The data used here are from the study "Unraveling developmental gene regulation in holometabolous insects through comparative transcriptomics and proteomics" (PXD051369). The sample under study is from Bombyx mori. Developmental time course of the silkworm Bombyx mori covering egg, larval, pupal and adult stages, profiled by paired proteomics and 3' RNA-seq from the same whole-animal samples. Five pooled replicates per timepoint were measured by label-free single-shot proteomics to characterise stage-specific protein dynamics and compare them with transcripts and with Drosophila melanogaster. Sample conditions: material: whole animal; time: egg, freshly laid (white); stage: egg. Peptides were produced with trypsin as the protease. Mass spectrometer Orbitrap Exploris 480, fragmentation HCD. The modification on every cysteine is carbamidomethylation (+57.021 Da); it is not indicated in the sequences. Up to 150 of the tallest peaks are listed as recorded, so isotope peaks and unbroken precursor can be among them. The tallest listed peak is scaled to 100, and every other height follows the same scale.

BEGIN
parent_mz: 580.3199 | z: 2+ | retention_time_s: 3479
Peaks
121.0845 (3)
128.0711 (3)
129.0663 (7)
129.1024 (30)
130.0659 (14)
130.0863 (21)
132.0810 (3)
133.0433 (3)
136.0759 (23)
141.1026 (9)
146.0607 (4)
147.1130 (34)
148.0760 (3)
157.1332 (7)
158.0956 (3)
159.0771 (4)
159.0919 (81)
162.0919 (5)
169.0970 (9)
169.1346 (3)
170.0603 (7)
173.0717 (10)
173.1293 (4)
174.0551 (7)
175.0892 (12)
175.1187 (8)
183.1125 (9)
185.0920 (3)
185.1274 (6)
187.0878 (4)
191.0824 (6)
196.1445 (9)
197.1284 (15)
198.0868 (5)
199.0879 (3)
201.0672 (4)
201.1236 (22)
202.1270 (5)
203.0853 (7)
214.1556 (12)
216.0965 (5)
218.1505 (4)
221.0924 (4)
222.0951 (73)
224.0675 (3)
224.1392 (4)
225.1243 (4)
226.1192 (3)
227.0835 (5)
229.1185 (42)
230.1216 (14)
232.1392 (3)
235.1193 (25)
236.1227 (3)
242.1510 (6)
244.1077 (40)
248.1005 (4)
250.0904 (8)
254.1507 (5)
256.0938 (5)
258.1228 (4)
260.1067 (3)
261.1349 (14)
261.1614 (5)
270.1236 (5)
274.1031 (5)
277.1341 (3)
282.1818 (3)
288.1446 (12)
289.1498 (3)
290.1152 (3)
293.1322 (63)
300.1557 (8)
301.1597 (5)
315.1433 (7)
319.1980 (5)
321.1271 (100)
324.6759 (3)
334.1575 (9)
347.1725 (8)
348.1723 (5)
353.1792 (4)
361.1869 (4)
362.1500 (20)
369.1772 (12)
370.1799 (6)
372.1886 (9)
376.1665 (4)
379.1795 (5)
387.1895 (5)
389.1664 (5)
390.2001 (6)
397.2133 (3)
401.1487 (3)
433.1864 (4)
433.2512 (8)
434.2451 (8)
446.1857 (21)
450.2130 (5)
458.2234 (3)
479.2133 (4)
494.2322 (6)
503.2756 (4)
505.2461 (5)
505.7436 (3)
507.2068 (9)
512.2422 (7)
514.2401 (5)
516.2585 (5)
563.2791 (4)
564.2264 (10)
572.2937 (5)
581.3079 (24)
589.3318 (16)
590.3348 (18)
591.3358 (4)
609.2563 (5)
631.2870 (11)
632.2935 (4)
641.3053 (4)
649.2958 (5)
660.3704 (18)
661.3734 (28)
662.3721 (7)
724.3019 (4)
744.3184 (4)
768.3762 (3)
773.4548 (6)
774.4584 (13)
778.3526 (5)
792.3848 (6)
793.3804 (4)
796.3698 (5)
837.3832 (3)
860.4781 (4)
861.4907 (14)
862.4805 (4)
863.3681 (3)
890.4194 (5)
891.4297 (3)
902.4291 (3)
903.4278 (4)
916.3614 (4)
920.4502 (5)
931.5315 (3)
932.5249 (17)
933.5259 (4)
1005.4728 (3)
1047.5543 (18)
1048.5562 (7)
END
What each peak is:
| m/z | ion |
|---|---|
| 147.11 | y1 |
| 218.15 | y2 |
| 319.20 | y3 |
| 589.33 | y6 |
| 660.37 | y7 |
| 773.45 | y8 |
| 860.48 | y9 |
| 229.12 | b2 |
| 300.16 | b3 |
| 387.19 | b4 |
| 129.10 | y1-H2O |
| 130.09 | y1-NH3 |
| 369.18 | b4-H2O |
| 201.12 | a2 |
| 202.13 | a2 isotope |
| 230.12 | b2 isotope |
| 370.18 | b4-H2O isotope |
Best match: IDASLAGVNTAK (prob. 99%)
Molecular formula: C49H86N14O18
Calculated mass: 1158.6245 Da
Matched intensity: 17%
Bond coverage: 8 of 11
From protein: RNase H type-1 domain-containing protein (A0A8R2QTS7)
Taxon: Bombyx mori